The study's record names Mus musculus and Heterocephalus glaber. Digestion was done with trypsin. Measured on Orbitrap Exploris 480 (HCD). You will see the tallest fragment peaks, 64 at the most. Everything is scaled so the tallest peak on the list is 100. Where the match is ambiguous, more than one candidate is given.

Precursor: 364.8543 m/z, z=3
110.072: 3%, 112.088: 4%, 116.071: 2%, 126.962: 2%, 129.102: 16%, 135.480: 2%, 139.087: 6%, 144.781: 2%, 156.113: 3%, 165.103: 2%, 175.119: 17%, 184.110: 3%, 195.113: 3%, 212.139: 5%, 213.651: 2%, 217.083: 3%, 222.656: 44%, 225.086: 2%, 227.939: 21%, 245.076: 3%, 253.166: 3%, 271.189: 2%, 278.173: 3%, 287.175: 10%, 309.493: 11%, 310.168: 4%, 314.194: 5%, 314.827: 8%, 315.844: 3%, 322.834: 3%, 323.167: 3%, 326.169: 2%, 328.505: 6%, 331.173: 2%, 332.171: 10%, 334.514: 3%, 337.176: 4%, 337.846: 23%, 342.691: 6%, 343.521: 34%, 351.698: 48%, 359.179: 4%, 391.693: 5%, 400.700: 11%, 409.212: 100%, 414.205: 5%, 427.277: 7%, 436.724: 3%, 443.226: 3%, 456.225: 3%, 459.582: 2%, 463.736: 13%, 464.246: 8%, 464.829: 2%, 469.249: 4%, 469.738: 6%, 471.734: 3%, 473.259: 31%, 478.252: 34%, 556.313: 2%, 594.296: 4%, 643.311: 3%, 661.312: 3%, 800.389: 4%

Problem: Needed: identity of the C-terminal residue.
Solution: Residue: arginine (R).

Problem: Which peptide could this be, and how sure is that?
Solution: M(ox)KDEELRR
Assignment confidence: high

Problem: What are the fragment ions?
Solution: y1 at 175.119, y3 2+ at 222.656, y4 2+ at 287.175, y5 2+ at 351.698, y6 2+ at 409.212, y7 2+ at 473.259, y7 3+ at 315.844, y2-NH3 at 314.194, y3-NH3 at 427.277, y4-H2O 2+ at 278.173, y5-H2O 2+ at 342.691, y6-NH3 at 800.389, y6-NH3 2+ at 400.700, b2-CH4SO at 212.139, p-CH4SO 3+ at 343.521, p-NH3 3+ at 359.179, int DE-CO at 217.083, int DE at 245.076, imm. R-NH3 at 112.088